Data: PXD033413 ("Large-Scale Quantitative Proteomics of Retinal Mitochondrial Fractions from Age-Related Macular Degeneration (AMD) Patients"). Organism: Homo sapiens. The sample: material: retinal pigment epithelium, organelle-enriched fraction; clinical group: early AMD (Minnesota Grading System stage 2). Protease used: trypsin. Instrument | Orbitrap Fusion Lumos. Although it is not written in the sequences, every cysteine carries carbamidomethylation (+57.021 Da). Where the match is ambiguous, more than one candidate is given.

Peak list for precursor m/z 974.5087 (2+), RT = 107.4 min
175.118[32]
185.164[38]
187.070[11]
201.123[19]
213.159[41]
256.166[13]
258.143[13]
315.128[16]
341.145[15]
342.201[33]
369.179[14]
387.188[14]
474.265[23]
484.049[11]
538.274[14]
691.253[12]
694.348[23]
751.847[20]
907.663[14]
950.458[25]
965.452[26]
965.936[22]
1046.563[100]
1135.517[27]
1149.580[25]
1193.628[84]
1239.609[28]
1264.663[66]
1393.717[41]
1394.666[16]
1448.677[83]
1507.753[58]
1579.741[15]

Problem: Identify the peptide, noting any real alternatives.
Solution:
- LVEVNEAFAPQYLAVER | 0.99

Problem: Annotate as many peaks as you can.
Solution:
- y1 +R, 175.118
- y4 +AVE, 474.265
- y9, 1046.563
- y10 +F, 1193.628
- y11 +A, 1264.663
- y12 +E, 1393.717
- y13 +N, 1507.753
- b2 +LV, 213.159
- b3 +E, 342.201
- a2, 185.164
- int. NEA, 315.128

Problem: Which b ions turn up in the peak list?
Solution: b2 and b3.